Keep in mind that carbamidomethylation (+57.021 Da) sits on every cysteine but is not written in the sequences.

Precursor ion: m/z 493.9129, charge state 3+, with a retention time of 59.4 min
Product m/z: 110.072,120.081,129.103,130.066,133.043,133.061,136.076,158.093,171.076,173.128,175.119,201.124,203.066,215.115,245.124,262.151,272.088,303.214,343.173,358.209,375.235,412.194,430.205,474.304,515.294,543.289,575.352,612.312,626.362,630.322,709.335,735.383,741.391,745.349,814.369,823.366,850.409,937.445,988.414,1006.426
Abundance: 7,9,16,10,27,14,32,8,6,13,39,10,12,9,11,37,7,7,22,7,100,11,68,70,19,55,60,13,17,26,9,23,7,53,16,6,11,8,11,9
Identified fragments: 133.043 = Imm-C(cam), 158.093 = y1-NH3, 173.128 = internal SL-CO, 175.119 = y1, 201.124 = internal SL, 203.066 = internal DS, 245.124 = y2-NH3, 262.151 = y2, 343.173 = b3, 358.209 = y3-NH3, 375.235 = y3, 412.194 = b4-H2O, 430.205 = b4, 474.304 = y4, 515.294 = a5, 543.289 = b5, 575.352 = y5, 612.312 = b6-H2O, 630.322 = b6, 735.383 = y6, 745.349 = b7, 850.409 = y7, 937.445 = y8, 988.414 = b9-H2O, 1006.426 = b9
Interpretation: RADSLSDCTVISR
Confidence in the match: near certain
Mods: only the fixed ones; Precursor mass error: +1.4 ppm; Cleavages seen: 10 of 12; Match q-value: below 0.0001; Source protein: G domain-containing protein (LtaPh_3551800, A0A640KTU8); Position in protein: 427-439; Neutral mass: 1478.717 Da; Order taken from the database: R1-D3

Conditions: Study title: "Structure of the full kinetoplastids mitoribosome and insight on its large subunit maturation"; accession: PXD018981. Species in the dataset: Leishmania tarentolae and Trypanosoma cruzi cruzi. Enzymatic digestion was performed using trypsin. MS2 spectra: HCD, acquired on Q Exactive.